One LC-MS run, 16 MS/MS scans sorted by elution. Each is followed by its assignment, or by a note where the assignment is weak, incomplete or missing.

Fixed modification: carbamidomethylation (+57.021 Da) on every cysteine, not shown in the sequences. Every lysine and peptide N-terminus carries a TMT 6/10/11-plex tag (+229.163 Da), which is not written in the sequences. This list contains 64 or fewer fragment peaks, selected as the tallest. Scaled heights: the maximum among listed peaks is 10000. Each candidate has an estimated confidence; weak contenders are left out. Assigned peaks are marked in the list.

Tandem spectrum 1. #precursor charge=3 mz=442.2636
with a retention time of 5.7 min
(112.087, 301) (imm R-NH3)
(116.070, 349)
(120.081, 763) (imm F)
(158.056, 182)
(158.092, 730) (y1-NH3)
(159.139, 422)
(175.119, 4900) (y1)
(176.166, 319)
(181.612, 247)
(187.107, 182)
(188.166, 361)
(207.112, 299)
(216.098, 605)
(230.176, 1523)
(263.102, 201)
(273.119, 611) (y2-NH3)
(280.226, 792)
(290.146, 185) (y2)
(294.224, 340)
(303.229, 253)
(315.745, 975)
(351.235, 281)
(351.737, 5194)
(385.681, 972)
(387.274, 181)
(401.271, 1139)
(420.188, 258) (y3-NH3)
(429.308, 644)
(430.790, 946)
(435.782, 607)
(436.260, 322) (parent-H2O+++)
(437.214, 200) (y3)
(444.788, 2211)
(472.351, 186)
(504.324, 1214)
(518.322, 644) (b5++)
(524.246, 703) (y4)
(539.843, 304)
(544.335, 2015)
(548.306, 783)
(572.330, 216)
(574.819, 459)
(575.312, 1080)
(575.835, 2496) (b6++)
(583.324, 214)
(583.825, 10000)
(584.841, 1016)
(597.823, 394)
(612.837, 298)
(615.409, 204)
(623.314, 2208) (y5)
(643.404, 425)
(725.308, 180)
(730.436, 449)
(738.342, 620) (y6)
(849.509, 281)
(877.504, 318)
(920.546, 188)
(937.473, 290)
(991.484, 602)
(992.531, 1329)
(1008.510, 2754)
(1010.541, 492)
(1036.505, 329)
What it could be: {"KDVSFDR": "confident"}
Formula: C53[13C]8H99N13[15N]2O17
Cleavages seen: 6 of 6
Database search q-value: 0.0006
Termini: one end was not made by the enzyme
Order not shown by the fragments: none

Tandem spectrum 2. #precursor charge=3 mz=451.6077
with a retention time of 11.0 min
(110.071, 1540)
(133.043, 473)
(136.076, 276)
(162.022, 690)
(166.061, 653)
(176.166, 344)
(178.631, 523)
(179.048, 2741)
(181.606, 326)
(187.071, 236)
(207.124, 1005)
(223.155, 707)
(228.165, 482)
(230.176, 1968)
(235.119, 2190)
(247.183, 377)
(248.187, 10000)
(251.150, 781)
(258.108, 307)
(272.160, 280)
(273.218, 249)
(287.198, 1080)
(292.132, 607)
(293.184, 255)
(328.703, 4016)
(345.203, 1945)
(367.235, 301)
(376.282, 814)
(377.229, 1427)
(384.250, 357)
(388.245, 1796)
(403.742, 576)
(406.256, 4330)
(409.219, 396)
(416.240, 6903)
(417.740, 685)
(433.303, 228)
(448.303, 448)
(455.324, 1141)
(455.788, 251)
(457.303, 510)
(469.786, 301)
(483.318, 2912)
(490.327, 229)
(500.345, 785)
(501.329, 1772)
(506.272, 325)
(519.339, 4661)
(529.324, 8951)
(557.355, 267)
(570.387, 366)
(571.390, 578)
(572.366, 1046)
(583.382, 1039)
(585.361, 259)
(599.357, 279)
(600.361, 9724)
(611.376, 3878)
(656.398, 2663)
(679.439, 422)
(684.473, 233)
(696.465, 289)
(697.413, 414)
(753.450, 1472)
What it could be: none found

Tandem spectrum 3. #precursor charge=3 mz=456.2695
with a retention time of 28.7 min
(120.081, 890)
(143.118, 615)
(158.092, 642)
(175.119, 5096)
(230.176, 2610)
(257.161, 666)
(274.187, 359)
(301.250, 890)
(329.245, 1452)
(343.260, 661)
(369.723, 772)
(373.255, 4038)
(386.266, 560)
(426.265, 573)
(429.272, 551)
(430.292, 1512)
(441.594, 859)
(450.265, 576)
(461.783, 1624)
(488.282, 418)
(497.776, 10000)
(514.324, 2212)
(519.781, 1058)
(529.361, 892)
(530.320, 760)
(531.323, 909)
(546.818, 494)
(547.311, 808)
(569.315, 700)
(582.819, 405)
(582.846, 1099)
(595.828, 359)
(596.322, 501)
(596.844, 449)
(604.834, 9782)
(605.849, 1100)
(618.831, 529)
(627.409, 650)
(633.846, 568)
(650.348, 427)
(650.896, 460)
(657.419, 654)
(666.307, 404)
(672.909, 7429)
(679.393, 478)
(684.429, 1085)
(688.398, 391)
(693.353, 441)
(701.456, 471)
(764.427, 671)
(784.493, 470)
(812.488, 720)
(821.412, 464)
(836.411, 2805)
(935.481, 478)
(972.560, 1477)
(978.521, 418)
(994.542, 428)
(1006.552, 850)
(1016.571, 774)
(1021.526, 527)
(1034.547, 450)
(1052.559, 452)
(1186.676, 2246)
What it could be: none found

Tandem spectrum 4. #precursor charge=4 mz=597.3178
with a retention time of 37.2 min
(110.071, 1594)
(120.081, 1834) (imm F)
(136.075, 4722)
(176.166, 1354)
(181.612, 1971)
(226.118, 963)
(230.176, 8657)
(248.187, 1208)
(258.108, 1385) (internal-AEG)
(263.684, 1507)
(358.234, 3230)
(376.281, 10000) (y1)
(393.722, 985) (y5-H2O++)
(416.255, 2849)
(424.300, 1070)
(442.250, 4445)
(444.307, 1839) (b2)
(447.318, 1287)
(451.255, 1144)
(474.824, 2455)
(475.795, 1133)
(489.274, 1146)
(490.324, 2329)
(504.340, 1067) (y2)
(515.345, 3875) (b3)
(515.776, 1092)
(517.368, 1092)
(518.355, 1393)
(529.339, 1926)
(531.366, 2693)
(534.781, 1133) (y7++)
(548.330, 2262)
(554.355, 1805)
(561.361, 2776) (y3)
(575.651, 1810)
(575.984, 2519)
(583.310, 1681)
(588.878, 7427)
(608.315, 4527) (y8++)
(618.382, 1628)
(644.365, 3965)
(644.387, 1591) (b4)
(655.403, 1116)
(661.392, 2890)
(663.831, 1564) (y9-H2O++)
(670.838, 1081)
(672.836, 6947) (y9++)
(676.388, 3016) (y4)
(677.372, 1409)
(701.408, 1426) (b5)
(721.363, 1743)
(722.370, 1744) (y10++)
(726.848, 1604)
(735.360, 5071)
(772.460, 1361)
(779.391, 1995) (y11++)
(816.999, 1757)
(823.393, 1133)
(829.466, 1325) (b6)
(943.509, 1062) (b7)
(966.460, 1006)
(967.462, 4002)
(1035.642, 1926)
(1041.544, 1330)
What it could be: {"TLAEGQNVEFEIQDGQK + a sodium ion in place of a proton (+21.982 Da) (site open)": "probable"}

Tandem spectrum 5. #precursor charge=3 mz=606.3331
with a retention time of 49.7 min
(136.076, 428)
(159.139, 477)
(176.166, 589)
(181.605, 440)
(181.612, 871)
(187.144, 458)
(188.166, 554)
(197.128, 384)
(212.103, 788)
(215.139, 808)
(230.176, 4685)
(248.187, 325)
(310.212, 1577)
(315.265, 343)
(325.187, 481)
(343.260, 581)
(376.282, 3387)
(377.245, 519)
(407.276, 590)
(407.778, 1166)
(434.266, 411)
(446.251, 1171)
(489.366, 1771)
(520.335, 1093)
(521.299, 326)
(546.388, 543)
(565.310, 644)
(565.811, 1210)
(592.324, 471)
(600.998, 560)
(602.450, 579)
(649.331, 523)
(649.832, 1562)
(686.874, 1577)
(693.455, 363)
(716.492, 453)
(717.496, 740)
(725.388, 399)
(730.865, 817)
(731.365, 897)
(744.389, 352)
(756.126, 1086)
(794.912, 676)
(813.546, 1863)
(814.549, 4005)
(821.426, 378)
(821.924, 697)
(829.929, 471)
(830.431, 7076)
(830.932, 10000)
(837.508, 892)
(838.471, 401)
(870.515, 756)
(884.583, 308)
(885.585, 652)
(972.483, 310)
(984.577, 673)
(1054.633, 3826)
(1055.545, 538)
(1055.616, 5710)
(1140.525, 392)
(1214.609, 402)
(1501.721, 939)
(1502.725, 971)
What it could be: unassigned

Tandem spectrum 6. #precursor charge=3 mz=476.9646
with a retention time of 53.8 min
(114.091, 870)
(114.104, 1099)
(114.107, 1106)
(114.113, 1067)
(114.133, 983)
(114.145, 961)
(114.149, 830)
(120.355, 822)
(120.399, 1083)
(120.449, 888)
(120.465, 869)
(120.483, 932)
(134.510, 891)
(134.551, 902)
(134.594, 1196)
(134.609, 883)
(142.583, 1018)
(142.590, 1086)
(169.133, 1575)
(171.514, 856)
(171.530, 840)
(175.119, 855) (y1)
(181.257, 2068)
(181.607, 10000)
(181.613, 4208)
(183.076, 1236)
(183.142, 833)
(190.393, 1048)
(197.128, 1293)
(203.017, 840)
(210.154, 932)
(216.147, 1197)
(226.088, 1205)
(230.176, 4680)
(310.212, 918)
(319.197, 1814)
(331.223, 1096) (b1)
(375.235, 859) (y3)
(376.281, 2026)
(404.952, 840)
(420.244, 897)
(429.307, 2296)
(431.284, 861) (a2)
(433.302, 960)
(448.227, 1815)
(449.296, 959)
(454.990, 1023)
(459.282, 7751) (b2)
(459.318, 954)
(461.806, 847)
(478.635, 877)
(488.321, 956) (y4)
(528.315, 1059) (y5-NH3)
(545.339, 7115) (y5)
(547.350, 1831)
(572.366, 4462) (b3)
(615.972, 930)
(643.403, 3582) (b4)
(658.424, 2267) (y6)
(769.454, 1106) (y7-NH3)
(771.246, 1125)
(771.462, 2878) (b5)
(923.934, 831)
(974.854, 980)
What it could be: {"TQLAQLGLLSR": "confident"}
Formula: C60[13C]4H114N17[15N]O18
Cleavages seen: 9 of 10
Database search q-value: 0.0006
Termini: one end was not made by the enzyme
Order not shown by the fragments: L9-S10

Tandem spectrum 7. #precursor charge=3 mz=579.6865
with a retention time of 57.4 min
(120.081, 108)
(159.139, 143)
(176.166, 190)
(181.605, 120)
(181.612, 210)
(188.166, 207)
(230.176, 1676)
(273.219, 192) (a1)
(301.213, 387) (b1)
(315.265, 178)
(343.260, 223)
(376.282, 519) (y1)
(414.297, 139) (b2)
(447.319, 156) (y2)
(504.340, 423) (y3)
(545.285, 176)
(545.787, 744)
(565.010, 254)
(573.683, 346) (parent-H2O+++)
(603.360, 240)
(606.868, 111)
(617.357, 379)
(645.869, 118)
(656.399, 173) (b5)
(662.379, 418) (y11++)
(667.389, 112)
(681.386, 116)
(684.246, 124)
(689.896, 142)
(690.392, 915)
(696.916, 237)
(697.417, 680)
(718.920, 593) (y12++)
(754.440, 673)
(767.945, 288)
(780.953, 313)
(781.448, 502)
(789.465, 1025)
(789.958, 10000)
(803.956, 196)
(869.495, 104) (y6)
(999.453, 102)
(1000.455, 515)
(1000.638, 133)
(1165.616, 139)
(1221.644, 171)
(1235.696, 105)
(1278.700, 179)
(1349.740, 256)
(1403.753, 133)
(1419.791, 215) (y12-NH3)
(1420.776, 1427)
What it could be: {"ALGANLVLTEGAK with a sodium ion in place of a proton (+21.982 Da); the site is not settled": "possible"}

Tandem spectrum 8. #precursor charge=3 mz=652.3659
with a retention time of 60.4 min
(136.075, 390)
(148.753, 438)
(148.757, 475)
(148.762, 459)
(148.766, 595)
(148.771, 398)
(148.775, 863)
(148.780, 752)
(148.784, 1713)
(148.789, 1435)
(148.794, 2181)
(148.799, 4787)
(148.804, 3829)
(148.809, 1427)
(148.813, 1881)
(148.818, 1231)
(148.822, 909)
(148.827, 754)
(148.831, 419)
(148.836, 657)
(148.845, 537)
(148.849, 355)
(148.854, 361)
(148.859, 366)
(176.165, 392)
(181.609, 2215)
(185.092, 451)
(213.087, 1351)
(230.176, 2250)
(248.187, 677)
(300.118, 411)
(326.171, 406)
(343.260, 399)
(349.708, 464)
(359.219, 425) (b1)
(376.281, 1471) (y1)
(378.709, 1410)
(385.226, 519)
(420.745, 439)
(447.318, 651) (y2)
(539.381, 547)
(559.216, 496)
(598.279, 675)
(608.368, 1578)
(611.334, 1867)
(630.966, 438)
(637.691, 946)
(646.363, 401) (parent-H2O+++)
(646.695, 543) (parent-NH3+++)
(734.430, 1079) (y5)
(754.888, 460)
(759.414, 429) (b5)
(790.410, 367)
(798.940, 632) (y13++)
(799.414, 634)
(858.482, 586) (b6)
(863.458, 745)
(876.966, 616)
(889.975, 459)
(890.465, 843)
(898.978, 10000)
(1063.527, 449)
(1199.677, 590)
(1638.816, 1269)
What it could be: {"EGETLVLLDGTEAK and a sodium ion in place of a proton (+21.982 Da), position not fixed by the fragments": "possible"}

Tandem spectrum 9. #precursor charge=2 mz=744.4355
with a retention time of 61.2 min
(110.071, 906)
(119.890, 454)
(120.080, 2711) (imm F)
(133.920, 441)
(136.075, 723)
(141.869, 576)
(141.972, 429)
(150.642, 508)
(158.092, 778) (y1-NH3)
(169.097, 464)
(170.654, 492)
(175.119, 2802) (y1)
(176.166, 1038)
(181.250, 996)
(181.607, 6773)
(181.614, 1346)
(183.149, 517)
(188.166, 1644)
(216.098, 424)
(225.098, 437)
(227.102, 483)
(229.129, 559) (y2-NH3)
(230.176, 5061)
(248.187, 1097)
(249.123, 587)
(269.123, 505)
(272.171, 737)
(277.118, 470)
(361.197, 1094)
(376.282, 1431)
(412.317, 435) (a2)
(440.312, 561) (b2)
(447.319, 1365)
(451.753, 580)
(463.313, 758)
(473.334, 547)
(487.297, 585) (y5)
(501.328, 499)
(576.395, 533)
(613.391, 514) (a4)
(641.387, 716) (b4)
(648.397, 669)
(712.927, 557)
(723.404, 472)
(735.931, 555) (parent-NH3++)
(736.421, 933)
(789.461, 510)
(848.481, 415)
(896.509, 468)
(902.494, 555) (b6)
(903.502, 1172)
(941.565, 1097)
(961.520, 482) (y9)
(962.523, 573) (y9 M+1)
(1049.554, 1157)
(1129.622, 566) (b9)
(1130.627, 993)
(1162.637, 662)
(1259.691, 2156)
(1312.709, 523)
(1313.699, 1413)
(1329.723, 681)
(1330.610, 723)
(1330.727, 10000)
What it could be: {"PLSNFNVGAIAR": "probable"}
Formula: C64[13C]4H111N18[15N]O18
Cleavages seen: 7 of 11
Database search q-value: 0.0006
Termini: one end was not made by the enzyme
Order not shown by the fragments: P1-L2, F5-N6, G8-A9, I10-A11

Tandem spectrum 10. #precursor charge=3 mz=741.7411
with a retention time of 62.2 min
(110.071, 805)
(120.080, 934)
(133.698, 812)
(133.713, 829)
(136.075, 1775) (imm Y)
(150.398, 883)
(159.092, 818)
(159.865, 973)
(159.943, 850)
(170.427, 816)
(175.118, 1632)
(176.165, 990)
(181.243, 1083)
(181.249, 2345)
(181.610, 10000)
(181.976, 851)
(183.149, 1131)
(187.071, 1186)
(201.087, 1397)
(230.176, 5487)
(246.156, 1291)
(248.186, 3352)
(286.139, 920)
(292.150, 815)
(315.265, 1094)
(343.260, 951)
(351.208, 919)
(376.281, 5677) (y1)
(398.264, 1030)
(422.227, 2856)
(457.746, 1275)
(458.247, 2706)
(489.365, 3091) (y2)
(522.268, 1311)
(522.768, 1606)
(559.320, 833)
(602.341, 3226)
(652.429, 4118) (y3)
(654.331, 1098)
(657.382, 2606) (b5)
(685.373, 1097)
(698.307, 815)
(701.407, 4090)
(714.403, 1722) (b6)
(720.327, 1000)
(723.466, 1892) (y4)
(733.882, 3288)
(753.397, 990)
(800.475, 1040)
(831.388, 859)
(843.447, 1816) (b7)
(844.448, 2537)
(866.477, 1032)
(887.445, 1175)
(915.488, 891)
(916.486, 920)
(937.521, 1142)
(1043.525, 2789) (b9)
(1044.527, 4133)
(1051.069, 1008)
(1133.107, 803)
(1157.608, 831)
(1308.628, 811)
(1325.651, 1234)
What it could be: {"AAEGVGEAELASDAAYLK": "probable"}
Formula: C92[13C]8H161N21[15N]2O33
Cleavages seen: 8 of 17
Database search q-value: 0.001
Termini: one end was not made by the enzyme
Order not shown by the fragments: A1-V5, A8-E9, L10-A14

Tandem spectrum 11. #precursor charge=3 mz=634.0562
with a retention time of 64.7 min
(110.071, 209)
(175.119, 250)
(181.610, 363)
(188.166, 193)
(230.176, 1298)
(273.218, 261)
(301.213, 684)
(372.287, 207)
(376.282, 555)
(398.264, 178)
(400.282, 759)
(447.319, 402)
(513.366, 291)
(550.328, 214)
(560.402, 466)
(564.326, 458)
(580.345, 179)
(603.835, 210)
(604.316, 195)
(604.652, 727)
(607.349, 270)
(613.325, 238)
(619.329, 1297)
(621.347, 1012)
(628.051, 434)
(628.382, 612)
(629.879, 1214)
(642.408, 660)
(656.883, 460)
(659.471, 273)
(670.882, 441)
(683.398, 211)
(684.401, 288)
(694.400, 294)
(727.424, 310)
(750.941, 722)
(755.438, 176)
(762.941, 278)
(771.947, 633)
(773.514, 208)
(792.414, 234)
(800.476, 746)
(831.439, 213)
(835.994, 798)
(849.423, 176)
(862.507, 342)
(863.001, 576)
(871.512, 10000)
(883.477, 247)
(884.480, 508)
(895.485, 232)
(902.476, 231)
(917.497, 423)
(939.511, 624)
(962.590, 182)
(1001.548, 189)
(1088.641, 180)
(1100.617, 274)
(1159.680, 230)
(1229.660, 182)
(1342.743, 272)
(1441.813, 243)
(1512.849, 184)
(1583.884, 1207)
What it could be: no peptide assigned

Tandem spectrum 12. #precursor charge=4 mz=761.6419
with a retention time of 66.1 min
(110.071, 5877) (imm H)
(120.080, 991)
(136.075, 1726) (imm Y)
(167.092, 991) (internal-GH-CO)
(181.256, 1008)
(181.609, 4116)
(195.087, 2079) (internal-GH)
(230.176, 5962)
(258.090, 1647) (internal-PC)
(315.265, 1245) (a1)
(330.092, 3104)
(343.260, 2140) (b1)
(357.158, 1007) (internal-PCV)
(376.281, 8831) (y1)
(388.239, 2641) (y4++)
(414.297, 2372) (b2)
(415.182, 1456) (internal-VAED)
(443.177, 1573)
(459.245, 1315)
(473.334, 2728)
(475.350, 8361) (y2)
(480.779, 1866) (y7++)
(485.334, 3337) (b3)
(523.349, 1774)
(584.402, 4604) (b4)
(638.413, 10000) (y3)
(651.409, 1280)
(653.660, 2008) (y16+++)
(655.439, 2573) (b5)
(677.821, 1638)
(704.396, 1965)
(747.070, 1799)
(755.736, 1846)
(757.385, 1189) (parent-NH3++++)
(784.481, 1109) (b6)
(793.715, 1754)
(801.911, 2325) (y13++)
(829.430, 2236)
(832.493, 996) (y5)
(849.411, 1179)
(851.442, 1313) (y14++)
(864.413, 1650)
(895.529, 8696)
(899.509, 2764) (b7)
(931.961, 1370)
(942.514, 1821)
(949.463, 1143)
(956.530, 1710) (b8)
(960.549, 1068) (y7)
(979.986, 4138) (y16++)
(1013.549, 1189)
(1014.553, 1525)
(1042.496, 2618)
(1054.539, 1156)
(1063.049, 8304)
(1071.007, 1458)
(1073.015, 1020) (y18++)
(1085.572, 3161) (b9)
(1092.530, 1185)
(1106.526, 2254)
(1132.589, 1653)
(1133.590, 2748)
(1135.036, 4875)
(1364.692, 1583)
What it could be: {"IAAVAEDGEPCVTYIGADGAGHYVK, carrying a sodium ion in place of a proton (+21.982 Da) at an undetermined site": "probable"}

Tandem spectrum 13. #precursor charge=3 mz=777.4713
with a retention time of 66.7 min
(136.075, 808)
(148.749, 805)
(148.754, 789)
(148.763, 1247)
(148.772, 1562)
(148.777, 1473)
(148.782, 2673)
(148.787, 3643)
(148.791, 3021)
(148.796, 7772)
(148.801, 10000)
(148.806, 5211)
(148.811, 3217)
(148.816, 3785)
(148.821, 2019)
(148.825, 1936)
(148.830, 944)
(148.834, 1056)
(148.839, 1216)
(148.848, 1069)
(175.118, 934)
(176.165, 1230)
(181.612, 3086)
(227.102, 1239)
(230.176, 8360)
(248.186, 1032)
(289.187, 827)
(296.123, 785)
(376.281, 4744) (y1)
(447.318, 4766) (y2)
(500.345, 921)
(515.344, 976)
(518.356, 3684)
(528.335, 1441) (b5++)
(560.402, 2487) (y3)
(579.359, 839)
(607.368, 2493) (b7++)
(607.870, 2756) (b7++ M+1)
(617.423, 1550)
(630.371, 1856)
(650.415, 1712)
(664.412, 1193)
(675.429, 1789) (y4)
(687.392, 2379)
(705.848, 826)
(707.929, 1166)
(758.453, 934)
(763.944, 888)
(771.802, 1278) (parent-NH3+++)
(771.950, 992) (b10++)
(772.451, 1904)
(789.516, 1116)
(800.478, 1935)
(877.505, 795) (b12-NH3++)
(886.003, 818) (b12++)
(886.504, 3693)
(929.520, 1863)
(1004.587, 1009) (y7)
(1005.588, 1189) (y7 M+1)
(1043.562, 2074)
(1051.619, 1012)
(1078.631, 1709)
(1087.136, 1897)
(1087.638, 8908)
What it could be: {"PLKEETGISELDIAK": "confident"}
Formula: C96[13C]12H183N20[15N]3O32
Cleavages seen: 8 of 14
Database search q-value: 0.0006
Order not shown by the fragments: P1-E5, T6-G7, S9-E10

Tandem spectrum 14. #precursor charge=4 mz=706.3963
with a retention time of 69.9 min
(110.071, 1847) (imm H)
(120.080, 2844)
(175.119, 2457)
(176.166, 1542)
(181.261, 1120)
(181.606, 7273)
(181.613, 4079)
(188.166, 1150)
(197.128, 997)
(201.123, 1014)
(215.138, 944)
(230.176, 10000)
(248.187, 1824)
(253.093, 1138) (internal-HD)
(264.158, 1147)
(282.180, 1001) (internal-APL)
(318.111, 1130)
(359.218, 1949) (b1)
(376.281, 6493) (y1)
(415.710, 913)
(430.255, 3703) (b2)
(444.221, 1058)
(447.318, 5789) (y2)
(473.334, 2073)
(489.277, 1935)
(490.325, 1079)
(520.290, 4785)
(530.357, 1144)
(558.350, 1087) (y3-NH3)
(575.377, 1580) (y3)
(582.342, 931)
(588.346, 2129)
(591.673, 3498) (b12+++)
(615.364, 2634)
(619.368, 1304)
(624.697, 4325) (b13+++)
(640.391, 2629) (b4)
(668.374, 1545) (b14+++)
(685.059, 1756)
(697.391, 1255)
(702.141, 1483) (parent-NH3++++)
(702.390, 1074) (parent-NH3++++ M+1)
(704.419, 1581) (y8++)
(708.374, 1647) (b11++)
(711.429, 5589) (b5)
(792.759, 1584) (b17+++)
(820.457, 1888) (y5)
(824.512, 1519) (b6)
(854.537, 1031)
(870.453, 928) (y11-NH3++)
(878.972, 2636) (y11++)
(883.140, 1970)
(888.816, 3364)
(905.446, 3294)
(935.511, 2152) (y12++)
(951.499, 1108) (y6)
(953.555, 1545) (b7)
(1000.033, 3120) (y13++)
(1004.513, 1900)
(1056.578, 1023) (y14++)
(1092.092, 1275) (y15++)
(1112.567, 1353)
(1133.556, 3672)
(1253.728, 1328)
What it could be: {"EAPLAIELD[Dehydrated]HDKVMNMQAK": "possible", "EAPLAIELDHD[Dehydrated]KVMNMQAK": "unlikely"}

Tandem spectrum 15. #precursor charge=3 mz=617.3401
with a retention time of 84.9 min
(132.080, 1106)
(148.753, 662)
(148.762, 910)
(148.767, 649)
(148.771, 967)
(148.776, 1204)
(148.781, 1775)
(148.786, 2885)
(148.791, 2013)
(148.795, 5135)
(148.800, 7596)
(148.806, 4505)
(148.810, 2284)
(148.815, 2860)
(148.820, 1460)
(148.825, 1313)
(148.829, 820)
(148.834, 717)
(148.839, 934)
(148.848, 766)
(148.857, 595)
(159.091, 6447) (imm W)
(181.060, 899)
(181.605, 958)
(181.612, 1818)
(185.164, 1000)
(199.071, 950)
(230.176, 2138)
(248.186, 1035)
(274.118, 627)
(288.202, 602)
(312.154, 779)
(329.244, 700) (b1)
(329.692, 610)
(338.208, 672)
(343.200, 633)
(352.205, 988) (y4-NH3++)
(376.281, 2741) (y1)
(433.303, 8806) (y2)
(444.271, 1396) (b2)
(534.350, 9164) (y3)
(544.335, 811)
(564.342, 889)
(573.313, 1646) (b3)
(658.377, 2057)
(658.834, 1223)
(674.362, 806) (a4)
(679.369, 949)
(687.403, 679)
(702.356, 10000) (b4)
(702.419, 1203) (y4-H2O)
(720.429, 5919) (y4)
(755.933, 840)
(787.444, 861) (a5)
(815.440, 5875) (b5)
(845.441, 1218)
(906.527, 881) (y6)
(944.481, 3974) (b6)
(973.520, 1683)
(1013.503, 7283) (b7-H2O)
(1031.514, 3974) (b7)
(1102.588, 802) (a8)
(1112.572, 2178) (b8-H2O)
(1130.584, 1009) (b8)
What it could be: {"VDEELESVWTGK": "confident"}
Formula: C77[13C]8H134N16[15N]2O27
Cleavages seen: 11 of 11
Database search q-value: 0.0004
Termini: one end was not made by the enzyme
Order not shown by the fragments: none

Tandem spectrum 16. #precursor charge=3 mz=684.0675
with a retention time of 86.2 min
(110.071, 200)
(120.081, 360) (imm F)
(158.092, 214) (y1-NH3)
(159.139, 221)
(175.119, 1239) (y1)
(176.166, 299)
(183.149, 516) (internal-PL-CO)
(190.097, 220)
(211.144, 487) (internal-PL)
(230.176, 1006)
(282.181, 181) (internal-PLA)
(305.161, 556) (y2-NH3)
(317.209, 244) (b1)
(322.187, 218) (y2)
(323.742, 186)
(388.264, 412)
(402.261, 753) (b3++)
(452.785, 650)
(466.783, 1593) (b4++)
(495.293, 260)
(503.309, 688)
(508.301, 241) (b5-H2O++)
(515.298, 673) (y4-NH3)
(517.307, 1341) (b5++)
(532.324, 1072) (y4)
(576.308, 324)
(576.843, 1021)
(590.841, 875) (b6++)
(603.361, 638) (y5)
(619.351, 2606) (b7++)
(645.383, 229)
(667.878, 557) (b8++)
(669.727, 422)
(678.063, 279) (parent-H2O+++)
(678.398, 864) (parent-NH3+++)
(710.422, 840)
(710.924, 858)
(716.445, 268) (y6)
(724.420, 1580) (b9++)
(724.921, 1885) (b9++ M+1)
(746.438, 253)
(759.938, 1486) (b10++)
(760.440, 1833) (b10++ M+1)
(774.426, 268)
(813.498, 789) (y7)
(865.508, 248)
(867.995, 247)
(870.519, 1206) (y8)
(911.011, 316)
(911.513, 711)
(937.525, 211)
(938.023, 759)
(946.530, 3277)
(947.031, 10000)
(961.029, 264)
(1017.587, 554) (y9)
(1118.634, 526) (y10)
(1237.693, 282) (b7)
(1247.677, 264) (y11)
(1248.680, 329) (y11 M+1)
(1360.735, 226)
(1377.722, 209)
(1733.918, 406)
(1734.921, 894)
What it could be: {"SKEETFGPLAPLFR": "confident"}
Formula: C90[13C]8H154N20[15N]2O25
Cleavages seen: 11 of 13
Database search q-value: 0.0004
Termini: one end was not made by the enzyme
Order not shown by the fragments: K2-E3, P11-L12

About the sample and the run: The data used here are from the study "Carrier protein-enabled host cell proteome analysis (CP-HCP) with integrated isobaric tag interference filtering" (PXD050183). The sample material stems from Escherichia coli. The study tests how a high-abundance recombinant protein (BSA) interferes with quantification of E. coli host cell proteins in TMT-multiplexed carrier-proteome experiments. It compares MS2 and MS3 (SPS with real-time search) acquisition methods and introduces an interference detection channel to flag co-isolation and co-fragmentation. Conditions of this sample: strain: DH5-alpha; material: cell lysate digest; medium: LB broth. Protease used: trypsin. The instrument in this experiment was Orbitrap Fusion; ions were fragmented by HCD.